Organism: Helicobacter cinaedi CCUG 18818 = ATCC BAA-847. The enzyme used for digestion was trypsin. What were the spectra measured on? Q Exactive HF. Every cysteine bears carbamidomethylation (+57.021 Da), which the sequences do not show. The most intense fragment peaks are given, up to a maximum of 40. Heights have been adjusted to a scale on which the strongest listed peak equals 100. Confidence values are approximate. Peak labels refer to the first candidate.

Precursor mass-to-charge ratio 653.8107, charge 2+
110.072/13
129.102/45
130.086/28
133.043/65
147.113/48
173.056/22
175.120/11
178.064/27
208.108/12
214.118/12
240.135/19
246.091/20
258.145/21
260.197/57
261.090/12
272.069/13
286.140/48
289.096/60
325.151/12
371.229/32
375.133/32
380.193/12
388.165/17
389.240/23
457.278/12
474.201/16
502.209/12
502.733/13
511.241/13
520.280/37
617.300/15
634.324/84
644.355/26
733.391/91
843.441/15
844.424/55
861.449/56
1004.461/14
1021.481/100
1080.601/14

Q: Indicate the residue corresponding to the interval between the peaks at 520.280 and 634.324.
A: The observed gap, 114.044, agrees with the residue mass of asparagine (N), 114.043.

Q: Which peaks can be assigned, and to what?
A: y1-H2O = 129.10, y1-NH3 = 130.09, immonium C(cam) = 133.04, y1 = 147.11, b2 = 173.06, int VN = 214.12, int NM = 246.09, a3 = 258.15, y2 = 260.20, int ME = 261.09, b3 = 286.14, int CQ = 289.10, y3-H2O = 371.23, int NME = 375.13, int CQV = 388.17, y3 = 389.24, int VNME = 474.20, int CQVN = 502.21, y8-NH3++ = 502.73, y8++ = 511.24, y4 = 520.28, y5-NH3 = 617.30, y5 = 634.32, y6 = 733.39, y7-H2O = 843.44, y7-NH3 = 844.42, y7 = 861.45, y8-NH3 = 1004.46, y8 = 1021.48

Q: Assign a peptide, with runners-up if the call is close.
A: {"DGLCQVNMELK": 0.99}

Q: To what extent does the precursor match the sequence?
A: Calculated m/z: 653.8101; error: +0.9 ppm.

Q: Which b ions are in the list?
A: b2 and b3.

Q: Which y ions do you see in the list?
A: y1, y2, y3, y4, y5, y6, y7 and y8.

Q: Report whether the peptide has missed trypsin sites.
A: Count: 0.